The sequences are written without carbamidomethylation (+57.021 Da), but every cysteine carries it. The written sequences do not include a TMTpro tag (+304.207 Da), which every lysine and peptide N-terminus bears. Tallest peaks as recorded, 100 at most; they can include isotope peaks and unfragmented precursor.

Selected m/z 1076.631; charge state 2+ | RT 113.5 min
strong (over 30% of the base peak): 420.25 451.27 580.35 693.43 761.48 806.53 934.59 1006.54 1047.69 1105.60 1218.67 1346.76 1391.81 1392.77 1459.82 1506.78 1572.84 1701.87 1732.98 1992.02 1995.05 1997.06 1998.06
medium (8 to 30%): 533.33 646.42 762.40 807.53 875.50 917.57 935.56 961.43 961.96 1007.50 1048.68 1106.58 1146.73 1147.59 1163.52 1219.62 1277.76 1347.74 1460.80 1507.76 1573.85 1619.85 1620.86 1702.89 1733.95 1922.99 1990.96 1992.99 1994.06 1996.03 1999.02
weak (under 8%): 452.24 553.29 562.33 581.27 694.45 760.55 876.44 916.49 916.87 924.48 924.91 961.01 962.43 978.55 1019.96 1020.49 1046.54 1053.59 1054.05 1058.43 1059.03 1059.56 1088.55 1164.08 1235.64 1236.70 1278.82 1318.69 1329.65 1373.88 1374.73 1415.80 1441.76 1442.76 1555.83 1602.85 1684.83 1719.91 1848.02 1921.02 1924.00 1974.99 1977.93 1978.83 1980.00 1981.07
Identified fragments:
* 451.27 = y1
* 580.35 = y2
* 693.43 = y3
* 806.53 = y4
* 934.59 = y5
* 1047.69 = y6
* 1146.73 = y7
* 1277.76 = y8
* 1391.81 = y9
* 1506.78 = y10
* 1619.85 = y11
* 1732.98 = y12
* 420.25 = b1
* 533.33 = b2
* 646.42 = b3
* 761.48 = b4
* 875.50 = b5
* 1006.54 = b6
* 1105.60 = b7
* 1218.67 = b8
* 1346.76 = b9
* 1459.82 = b10
* 1572.84 = b11
* 1701.87 = b12
* 562.33 = y2-H2O
* 916.49 = y5-H2O
* 917.57 = y5-NH3
* 1373.88 = y9-H2O
* 1374.73 = y9-NH3
* 1602.85 = y11-NH3
* 1088.55 = b7-NH3
* 1329.65 = b9-NH3
* 1441.76 = b10-H2O
* 1442.76 = b10-NH3
* 1555.83 = b11-NH3
* 1684.83 = b12-NH3
* 978.55 = a6
* 1318.69 = a9
* 452.24 = y1 iso1
* 581.27 = y2 iso1
* 694.45 = y3 iso1
* 762.40 = b4 iso1
* 807.53 = y4 iso1
* 876.44 = b5 iso1
* 935.56 = y5 iso1
* 1007.50 = b6 iso1
* 1048.68 = y6 iso1
* 1106.58 = b7 iso1
* 1147.59 = y7 iso1
* 1219.62 = b8 iso1
* 1278.82 = y8 iso1
* 1347.74 = b9 iso1
* 1392.77 = y9 iso1
* 1460.80 = b10 iso1
* 1507.76 = y10 iso1
* 1573.85 = b11 iso1
* 1620.86 = y11 iso1
* 1702.89 = b12 iso1
* 1733.95 = y12 iso1
Shortlist:
  DILDNMVLQLLEK: 99%
Elemental formula: C84[13C]14H168N18[15N]4O28S | Calculated monoisotopic mass: 2151.2470 Da | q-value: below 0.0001 | Taxon: Streptomyces formicae | Observed mass: 2151.247 Da | Order not shown by the fragments: none

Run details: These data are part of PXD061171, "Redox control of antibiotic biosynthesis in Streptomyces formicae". The material is from Streptomyces formicae. The sample: material: whole-cell biomass; medium: SFM agar; time: 5 days growth. The enzyme used for digestion was trypsin. Mass spectrometer: Orbitrap Eclipse. Fragmentation method: CID. The fragment scans are low resolution (about ±0.5 m/z).